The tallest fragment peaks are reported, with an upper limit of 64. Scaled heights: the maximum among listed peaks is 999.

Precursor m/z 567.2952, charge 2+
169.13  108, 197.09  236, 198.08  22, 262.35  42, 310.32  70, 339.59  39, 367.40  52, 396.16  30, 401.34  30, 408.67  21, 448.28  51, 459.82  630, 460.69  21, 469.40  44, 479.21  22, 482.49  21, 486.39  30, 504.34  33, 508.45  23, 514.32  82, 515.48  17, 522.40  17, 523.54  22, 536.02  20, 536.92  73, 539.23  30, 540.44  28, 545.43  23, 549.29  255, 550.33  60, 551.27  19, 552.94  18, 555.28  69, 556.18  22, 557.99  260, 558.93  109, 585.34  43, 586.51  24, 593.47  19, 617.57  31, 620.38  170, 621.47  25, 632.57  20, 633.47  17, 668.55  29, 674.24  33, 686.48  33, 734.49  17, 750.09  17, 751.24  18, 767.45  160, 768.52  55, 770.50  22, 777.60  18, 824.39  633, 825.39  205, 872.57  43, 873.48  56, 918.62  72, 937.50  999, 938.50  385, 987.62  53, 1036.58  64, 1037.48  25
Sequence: PVIGFATGEDK, firm, 99%
Calculated monoisotopic mass: 1132.5764 Da; Precursor mass error: -0.5 ppm; Backbone bonds with an ion: 9 of 10; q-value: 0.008; Order taken from the database: G8-E9
Annotated peaks: {"a_2+": 169.13, "b_2+": 197.09, "b_3+": 310.32, "b_4+": 367.40, "y_4+": 448.28, "y_9++": 469.40, "a_5+": 486.39, "b_5+": 514.32, "b_5+ iso1": 515.48, "y_5+": 549.29, "y_5+ iso1": 550.33, "b_6+": 585.34, "y_6+": 620.38, "y_6+ iso1": 621.47, "b_7+": 686.48, "y_7+": 767.45, "y_7+ iso1": 768.52, "y_8+": 824.39, "y_8+ iso1": 825.39, "b_9+": 872.57, "y_9+": 937.50, "y_9+ iso1": 938.50, "b_10+": 987.62, "y_10+": 1036.58, "y_10+ iso1": 1037.48}

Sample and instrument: Species listed for the study: Bathymodiolus thermophilus and Bathymodiolus azoricus. Sample conditions: material: gill tissue. The peptides come from proteins digested with trypsin. Low-resolution MS/MS; allow 0.5 m/z on fragment masses.